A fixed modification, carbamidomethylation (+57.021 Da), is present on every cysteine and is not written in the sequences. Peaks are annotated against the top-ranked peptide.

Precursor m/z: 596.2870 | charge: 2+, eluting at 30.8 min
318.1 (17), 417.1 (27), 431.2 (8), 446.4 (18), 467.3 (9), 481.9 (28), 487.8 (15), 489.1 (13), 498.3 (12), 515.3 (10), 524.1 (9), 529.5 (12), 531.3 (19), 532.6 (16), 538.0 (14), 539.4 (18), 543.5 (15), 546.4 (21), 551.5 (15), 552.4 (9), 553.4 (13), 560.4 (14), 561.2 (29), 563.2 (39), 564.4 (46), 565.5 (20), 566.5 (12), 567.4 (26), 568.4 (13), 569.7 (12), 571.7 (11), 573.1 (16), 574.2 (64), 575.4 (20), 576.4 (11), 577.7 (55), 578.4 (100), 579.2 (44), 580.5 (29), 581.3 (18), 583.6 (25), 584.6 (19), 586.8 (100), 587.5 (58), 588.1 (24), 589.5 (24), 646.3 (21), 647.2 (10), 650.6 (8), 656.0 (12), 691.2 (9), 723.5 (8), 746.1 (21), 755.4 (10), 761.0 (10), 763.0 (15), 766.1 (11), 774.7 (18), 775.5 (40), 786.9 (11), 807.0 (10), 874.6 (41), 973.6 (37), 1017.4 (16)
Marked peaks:
- y4, 446.4
- y6, 646.3
- y7, 775.5
- y8, 874.6
- y9, 973.6
- b3, 318.1
- b4, 417.1
- b5, 546.4
- prec-H2O++, 587.5
- y6 isotope, 647.2
Candidates, best first: {"AM(+15.99)VVEAEDGVR": 0.99}
Modified residues: oxidation on M2; Error: -0.6 ppm; Bonds covered: 5 of 10; Precursor neutral mass: 1190.559 Da; Order not fixed by the main ion series: A1-M2, A6-E7, D8-R11

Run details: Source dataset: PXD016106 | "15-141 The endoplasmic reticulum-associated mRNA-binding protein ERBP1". Origin (species): Trypanosoma brucei. Tandem affinity purification of TAP-ERBP1 (IgG sepharose, TEV cleavage, calmodulin column, EGTA elution) from bloodstream-form T. brucei; co-purifying proteins analysed by LC-MS on an LTQ Orbitrap; label-free quantification. Recorded for this sample: material: bloodstream-form cells, affinity-purified protein complexes; extract: tandem affinity purification eluate. The enzyme used for digestion was trypsin. Measured on LTQ Orbitrap (CID). Fragment masses are of low resolution, good to about 0.5 m/z.